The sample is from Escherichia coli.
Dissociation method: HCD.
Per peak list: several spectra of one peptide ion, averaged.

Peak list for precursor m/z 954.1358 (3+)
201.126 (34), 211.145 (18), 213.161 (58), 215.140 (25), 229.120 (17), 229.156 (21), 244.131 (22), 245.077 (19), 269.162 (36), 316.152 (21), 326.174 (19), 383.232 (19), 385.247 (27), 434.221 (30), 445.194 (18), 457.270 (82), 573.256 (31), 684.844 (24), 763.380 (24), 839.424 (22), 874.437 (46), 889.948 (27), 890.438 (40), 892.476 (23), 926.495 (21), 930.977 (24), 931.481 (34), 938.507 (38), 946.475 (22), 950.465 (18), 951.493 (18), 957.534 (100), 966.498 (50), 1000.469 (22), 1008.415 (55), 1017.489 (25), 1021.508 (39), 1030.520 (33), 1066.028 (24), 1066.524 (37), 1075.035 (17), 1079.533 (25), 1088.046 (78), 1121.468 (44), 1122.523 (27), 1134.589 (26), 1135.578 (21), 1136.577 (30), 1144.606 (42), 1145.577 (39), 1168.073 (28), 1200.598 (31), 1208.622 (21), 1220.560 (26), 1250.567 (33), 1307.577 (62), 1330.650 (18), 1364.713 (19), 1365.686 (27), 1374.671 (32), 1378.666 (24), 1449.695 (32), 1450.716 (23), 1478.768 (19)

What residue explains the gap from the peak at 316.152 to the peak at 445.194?
Gap: 129.042 | Match: glutamate (E) | Residue mass: 129.043

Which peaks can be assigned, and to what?
434.221: y3 +QMR, 763.380: y6 +TLD, 1122.523: y9 +NNM, 1250.567: y10 +Q, 1378.666: y11 +K, 1449.695: y12 +A, 874.437: y15^2+ +ANI, 930.977: y16^2+ +I, 966.498: y17^2+ +A, 1030.520: y18^2+ +Q, 1088.046: y19^2+ +D, 1208.622: y21^2+ +QL, 1330.650: y23^2+ +DE, 201.126: b2 +IS, 316.152: b3 +D, 445.194: b4 +E, 573.256: b5 +Q, 1000.469: b9, 1021.508: y18-H2O^2+, 1079.533: y19-NH3^2+, 1135.578: y20-H2O^2+, 931.481: y16^2+ isotope, 1450.716: y12 isotope

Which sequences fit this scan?
ISDEQLDQAIANIAKQNNMTLDQMR (almost certain)

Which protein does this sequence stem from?
Chaperone SurA (surA, P0ABZ6), residues 91 to 115.

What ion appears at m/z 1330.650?
m/z 1330.650 represents y23^2+, namely the last 23 residues (DEQLDQAIANIAKQNNMTLDQMR), charge 2+.

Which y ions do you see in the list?
y3, y6, y9, y10, y11, y12, y15, y16, y17, y18, y19, y21 and y23.